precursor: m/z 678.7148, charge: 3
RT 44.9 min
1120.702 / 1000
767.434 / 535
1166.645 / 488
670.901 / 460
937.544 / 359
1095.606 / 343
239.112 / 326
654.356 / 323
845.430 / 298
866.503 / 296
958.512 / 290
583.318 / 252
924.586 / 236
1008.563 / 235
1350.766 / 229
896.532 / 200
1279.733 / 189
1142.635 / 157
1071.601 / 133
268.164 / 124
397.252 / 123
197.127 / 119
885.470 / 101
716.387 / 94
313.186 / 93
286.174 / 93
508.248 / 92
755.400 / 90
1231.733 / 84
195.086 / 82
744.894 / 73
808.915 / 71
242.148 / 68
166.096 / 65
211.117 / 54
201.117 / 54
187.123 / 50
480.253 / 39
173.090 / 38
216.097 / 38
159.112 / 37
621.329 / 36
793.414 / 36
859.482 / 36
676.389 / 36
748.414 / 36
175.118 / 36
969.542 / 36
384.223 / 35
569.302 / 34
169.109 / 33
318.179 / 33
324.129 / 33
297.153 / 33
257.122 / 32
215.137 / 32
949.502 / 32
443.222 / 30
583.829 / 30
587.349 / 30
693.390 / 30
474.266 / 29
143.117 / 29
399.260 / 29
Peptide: VSQGALQALASAAVLAGEHLK (prob. 99%)
Modifications: none
Elemental formula: C89H152N26O28
Matched intensity: 44%
Bond coverage: 12 of 20
Observed mass: 2033.123 Da
Fragment ions:
159.112	a2+
216.097	int. SQ
242.148	int. LQ
257.122	int. QGA
297.153	b3-H2O+
313.186	int. ALQ
324.129	int. GEH
384.223	y7++
397.252	y3+
443.222	b5+
583.318	y5+
583.829	y12++
654.356	y6+
755.400	b8+
767.434	y7+
866.503	y8+
937.544	y9+
1008.563	y10+
1095.606	y11+
1166.645	y12+
1279.733	y13+
1350.766	y14+

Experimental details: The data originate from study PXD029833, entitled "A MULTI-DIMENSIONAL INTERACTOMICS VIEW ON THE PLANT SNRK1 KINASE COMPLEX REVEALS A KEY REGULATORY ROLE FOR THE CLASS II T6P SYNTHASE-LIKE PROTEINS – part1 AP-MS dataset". organism=Arabidopsis thaliana. The peptides come from proteins digested with trypsin.